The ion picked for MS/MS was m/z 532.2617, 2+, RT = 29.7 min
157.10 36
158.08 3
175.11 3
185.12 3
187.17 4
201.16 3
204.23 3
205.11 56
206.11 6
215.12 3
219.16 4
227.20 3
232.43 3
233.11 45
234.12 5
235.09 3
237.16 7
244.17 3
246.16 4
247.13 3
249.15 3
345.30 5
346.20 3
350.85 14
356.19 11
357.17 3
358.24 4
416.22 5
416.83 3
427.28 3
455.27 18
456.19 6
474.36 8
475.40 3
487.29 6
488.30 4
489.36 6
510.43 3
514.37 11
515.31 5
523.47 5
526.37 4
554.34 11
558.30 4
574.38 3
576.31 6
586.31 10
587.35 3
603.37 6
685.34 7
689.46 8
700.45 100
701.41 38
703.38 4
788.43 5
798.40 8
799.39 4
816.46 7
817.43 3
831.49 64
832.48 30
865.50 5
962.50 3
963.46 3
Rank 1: TMMPEEVVK
Probability correct: 99%
Could also be: nothing close
Formula: C45H78N10O15S2 | Theoretical neutral mass: 1062.5090 Da | Precursor error: -0.1 ppm | Bonds covered: 7 of 8 | Residues the ladder does not order: V8-K9
Peak assignments: 205.11 (a2); 215.12 (b2-H2O); 233.11 (b2); 246.16 (y2); 345.30 (y3); 350.85 (y6²⁺); 474.36 (y4); 475.40 (y4 isotope); 586.31 (y5-NH3); 587.35 (y5-NH3 isotope); 603.37 (y5); 700.45 (y6); 701.41 (y6 isotope); 831.49 (y7); 832.48 (y7 isotope); 962.50 (y8)

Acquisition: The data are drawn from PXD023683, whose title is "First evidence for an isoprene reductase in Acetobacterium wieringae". The sample: organism: enrichment culture (Acetobacterium wieringae and Comamonas sp.); material: cells; medium: H2/bicarbonate minimal medium; treatment: no isoprene; time: 10 days. Protein cleavage by trypsin. Instrument: Orbitrap Fusion Lumos (fragmentation by HCD). Fragments were measured at unit resolution, so match them within 0.5 m/z.